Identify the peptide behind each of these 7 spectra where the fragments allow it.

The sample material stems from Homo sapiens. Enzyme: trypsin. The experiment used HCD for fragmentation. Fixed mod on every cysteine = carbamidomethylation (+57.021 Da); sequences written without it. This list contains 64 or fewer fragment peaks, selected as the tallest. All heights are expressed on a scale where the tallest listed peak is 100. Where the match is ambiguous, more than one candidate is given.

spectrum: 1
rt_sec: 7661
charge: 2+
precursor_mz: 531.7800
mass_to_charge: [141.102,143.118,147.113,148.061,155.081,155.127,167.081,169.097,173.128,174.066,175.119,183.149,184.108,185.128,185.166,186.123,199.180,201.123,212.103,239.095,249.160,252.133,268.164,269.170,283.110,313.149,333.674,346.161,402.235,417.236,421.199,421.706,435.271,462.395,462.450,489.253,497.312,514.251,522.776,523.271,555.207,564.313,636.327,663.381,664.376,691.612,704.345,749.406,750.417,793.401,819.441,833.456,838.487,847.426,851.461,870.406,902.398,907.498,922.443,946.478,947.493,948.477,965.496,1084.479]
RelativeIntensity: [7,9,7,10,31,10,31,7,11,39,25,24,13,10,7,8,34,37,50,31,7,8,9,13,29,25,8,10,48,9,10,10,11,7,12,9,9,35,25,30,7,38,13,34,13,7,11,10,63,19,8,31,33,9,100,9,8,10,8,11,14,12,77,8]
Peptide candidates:
1) PNTSVQ(deam)FLR: firm
Assignments: 175.119 -> y1; 184.108 -> a2; 212.103 -> b2; 313.149 -> b3; 435.271 -> y3; 522.776 -> parent-H2O++; 523.271 -> parent-NH3++; 564.313 -> y4; 663.381 -> y5; 750.417 -> y6; 833.456 -> y7-H2O; 851.461 -> y7; 947.493 -> y8-H2O; 948.477 -> y8-NH3; 965.496 -> y8

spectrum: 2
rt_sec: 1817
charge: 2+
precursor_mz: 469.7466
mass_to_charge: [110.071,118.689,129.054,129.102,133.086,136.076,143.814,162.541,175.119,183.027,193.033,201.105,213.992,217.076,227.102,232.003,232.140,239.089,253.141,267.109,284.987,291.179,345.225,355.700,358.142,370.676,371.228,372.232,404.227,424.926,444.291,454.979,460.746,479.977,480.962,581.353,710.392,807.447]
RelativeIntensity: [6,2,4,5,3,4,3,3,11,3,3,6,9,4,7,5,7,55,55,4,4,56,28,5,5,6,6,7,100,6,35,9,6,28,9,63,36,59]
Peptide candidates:
1) MPEHVLGR: firm
Assignments: 110.071 -> Imm-H; 175.119 -> y1; 201.105 -> a2; 227.102 -> internal PE; 232.140 -> y2; 267.109 -> internal EH; 291.179 -> y5++; 345.225 -> y3; 355.700 -> y6++; 358.142 -> b3; 404.227 -> y7++; 444.291 -> y4; 460.746 -> parent-H2O++; 581.353 -> y5; 710.392 -> y6; 807.447 -> y7

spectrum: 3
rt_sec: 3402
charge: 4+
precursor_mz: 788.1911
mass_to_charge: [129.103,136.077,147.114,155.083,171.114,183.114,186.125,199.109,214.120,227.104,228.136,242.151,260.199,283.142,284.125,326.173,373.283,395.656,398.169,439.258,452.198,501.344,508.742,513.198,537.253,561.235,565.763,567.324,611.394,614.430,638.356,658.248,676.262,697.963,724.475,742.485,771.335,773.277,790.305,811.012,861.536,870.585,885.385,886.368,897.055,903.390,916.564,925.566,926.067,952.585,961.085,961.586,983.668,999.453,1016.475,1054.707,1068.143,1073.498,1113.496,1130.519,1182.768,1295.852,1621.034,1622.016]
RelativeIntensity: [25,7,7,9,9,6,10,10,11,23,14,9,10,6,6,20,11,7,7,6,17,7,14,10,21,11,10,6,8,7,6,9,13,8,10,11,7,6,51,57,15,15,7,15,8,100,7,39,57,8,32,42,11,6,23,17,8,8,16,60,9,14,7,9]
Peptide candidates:
1) DPGENYNLLGGVAGATPEVLQALKQLQLLK: fair
2) PDGENYNLLGGVAGATPEVLQALKQLQLLK: speculative
Assignments, taking the likeliest candidate: 129.103 -> y1-H2O; 136.077 -> Imm-Y; 147.114 -> y1; 155.083 -> internal PG; 171.114 -> internal LG; 199.109 -> internal TP; 214.120 -> internal GGV; 227.104 -> internal PE; 228.136 -> internal NL; 242.151 -> internal LQ; 260.199 -> y2; 284.125 -> internal PGE; 326.173 -> internal PEV; 373.283 -> y3; 398.169 -> internal PGEN; 439.258 -> internal PEVL; 501.344 -> y4; 513.198 -> b5; 561.235 -> internal PGENY; 614.430 -> y5; 638.356 -> internal PEVLQA; 658.248 -> b6-H2O; 676.262 -> b6; 697.963 -> y12++; 742.485 -> y6; 773.277 -> b7-NH3; 790.305 -> b7; 811.012 -> y14++; 861.536 -> y15++; 870.585 -> y7; 885.385 -> b8-H2O; 886.368 -> b8-NH3; 897.055 -> y16++; 903.390 -> b8; 916.564 -> y17-H2O++; 925.566 -> y17++; 926.067 -> y17++ isotope; 961.085 -> y18++; 961.586 -> y18++ isotope; 983.668 -> y8; 999.453 -> b9-NH3; 1016.475 -> b9; 1054.707 -> y9; 1073.498 -> b10; 1113.496 -> b11-NH3; 1130.519 -> b11; 1182.768 -> y10; 1295.852 -> y11

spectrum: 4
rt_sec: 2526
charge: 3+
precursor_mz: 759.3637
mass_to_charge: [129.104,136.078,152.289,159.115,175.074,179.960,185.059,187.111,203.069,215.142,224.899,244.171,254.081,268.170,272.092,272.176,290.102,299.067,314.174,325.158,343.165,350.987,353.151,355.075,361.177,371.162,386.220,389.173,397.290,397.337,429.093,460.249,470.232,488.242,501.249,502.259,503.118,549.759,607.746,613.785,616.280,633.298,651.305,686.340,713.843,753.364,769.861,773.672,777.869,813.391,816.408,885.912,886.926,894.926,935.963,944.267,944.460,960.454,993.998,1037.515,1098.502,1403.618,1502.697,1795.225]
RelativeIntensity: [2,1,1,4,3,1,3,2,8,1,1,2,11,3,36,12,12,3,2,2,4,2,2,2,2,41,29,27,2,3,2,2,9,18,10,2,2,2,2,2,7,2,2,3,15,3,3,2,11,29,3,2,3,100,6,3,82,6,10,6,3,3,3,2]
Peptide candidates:
1) DSSVVYAKSLEHSGSLDDPNR: firm
Assignments: 136.078 -> Imm-Y; 159.115 -> internal SV-CO; 175.074 -> a2; 185.059 -> b2-H2O; 187.111 -> internal SV; 203.069 -> b2; 272.092 -> b3-H2O; 290.102 -> b3; 361.177 -> a4; 371.162 -> b4-H2O; 386.220 -> y3; 389.173 -> b4; 460.249 -> a5; 470.232 -> b5-H2O; 488.242 -> b5; 501.249 -> y4; 613.785 -> y11++; 616.280 -> y5; 633.298 -> b6-H2O; 651.305 -> b6; 713.843 -> y13++; 753.364 -> parent-H2O+++; 813.391 -> y15++; 816.408 -> y7; 894.926 -> y16++; 935.963 -> y17-NH3++; 944.460 -> y17++; 960.454 -> y9; 993.998 -> y18++; 1037.515 -> y19++

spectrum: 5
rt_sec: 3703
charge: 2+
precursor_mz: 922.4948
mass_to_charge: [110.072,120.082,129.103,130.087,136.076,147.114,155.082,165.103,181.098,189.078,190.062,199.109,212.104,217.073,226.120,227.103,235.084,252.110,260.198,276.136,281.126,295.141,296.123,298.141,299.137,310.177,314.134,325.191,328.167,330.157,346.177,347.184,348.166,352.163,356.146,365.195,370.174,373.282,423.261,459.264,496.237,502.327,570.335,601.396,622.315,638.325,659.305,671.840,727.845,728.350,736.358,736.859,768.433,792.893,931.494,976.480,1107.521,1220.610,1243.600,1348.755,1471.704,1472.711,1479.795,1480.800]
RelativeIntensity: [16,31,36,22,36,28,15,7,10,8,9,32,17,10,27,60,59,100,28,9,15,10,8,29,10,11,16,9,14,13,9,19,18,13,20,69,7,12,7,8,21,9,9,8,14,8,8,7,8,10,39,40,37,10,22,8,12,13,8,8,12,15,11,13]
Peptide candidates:
1) NHLMYAVREEVEILK: firm
Assignments: 110.072 -> Imm-H; 129.103 -> y1-H2O; 130.087 -> y1-NH3; 136.076 -> Imm-Y; 147.114 -> y1; 235.084 -> b2-NH3; 252.110 -> b2; 260.198 -> y2; 347.184 -> b3-H2O; 348.166 -> b3-NH3; 365.195 -> b3; 373.282 -> y3; 496.237 -> b4; 502.327 -> y4; 601.396 -> y5; 659.305 -> b5; 671.840 -> b11++; 727.845 -> b12-NH3++; 728.350 -> b12-NH3++ isotope; 736.358 -> b12++; 736.859 -> b12++ isotope; 792.893 -> b13++; 1243.600 -> b10; 1348.755 -> y11; 1471.704 -> b12; 1472.711 -> b12 isotope; 1479.795 -> y12; 1480.800 -> y12 isotope

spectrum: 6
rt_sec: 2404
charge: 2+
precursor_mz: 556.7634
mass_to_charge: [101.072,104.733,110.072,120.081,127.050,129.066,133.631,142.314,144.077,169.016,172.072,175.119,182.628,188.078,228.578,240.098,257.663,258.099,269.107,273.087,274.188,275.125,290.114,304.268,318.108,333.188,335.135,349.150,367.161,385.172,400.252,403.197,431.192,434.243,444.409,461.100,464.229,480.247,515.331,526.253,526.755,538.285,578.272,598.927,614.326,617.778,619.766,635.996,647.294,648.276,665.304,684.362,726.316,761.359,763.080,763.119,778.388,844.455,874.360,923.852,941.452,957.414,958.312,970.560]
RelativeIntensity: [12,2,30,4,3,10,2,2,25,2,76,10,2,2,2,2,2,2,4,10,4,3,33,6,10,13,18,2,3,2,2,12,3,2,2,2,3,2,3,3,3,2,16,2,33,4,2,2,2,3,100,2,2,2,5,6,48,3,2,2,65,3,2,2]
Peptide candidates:
1) (carb)-QYLSNMGTR: firm
Assignments: 101.072 -> Imm-Q; 144.077 -> a1; 172.072 -> b1; 175.119 -> y1; 318.108 -> b2-NH3; 333.188 -> y3; 335.135 -> b2; 431.192 -> b3-NH3; 464.229 -> y4; 578.272 -> y5; 647.294 -> y6-H2O; 648.276 -> y6-NH3; 665.304 -> y6; 761.359 -> y7-NH3; 778.388 -> y7; 941.452 -> y8

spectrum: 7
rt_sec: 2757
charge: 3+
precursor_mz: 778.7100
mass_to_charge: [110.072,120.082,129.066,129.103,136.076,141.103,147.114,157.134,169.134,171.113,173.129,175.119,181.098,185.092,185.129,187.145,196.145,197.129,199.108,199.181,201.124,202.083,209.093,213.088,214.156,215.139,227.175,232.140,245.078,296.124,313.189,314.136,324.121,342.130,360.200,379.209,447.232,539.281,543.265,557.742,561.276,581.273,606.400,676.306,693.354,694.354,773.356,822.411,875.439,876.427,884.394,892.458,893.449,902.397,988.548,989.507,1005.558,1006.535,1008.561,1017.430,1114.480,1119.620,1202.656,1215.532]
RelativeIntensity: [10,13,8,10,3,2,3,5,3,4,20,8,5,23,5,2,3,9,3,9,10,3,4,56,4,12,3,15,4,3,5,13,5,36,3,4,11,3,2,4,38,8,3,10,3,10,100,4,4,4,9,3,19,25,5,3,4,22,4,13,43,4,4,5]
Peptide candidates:
1) SLN(deam)QHLQALLTPDEPDNSQGR: tentative
2) SLNQ(deam)HLQALLTPDEPDNSQGR: speculative
Assignments, taking the likeliest candidate: 110.072 -> Imm-H; 157.134 -> internal AL-CO; 171.113 -> internal TP-CO; 173.129 -> a2; 175.119 -> y1; 181.098 -> internal TP-H2O; 185.092 -> internal PD-CO; 185.129 -> internal AL; 187.145 -> internal LT-CO; 197.129 -> internal LT-H2O; 199.108 -> internal TP; 199.181 -> internal LL-CO; 201.124 -> b2; 202.083 -> internal NS; 213.088 -> internal PD; 215.139 -> internal LT; 227.175 -> internal LL; 232.140 -> y2; 245.078 -> internal DE; 296.124 -> internal TPD-H2O; 313.189 -> internal LQA; 314.136 -> internal TPD; 324.121 -> internal PDE-H2O; 342.130 -> internal PDE; 360.200 -> y3; 379.209 -> internal QHL; 447.232 -> y4; 543.265 -> y5-H2O; 557.742 -> y10++; 561.276 -> y5; 581.273 -> b5; 676.306 -> y6; 694.354 -> b6; 773.356 -> y7; 822.411 -> b7; 875.439 -> b8-H2O; 876.427 -> b8-NH3; 884.394 -> y8-H2O; 893.449 -> b8; 902.397 -> y8; 989.507 -> b9-NH3; 1006.535 -> b9; 1017.430 -> y9; 1114.480 -> y10; 1119.620 -> b10; 1202.656 -> b11-H2O; 1215.532 -> y11